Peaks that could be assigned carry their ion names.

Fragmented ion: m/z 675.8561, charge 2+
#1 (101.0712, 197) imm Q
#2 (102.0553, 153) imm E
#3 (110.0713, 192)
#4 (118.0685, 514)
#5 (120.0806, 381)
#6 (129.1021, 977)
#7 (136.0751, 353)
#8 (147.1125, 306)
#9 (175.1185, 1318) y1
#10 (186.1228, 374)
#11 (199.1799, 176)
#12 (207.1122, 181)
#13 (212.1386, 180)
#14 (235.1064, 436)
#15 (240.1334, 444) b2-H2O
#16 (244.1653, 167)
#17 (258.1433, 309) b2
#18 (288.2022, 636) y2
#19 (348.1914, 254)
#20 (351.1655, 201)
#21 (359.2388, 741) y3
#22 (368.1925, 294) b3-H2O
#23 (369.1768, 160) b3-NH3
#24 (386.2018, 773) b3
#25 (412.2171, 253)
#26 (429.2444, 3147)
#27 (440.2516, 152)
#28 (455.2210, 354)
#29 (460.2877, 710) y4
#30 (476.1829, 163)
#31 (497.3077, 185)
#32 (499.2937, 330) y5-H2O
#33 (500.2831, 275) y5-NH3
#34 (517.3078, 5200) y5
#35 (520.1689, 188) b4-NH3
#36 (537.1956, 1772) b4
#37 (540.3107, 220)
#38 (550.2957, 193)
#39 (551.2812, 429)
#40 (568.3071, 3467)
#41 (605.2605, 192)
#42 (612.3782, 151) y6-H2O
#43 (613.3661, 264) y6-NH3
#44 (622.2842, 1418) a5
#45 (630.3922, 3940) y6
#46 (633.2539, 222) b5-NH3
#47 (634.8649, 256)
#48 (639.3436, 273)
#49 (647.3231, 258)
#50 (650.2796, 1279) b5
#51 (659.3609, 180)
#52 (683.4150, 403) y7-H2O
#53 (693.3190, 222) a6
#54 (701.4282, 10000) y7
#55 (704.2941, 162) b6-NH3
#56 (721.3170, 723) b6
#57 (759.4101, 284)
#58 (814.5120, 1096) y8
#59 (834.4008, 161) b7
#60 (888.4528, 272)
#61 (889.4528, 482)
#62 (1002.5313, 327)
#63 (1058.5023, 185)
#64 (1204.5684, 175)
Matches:
- KEQC[+47.9847]LALGTALR [strong]
Mods: trioxidation on C4
Chemical formula: C55H99N17O20S
Monoisotopic mass: 1349.6973 Da
Mass error: +0.3 ppm
Share of listed intensity explained: 68%
Observed mass: 1349.698 Da
Order not fixed by the main ion series: K1-E2

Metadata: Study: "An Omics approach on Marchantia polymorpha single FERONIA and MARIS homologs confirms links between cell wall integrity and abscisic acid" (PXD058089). Taxonomy: Marchantia polymorpha. Recorded for this sample: run type: fraction series; material: thallus with rhizoids; pooled conditions: Tak-1, Tak-2, Mpfer-1, Mpmri-1; extract: strong cation exchange fractionation; fraction: SCX fraction 7. The sample was digested using trypsin. Fragmentation: HCD; instrument: Q Exactive Plus.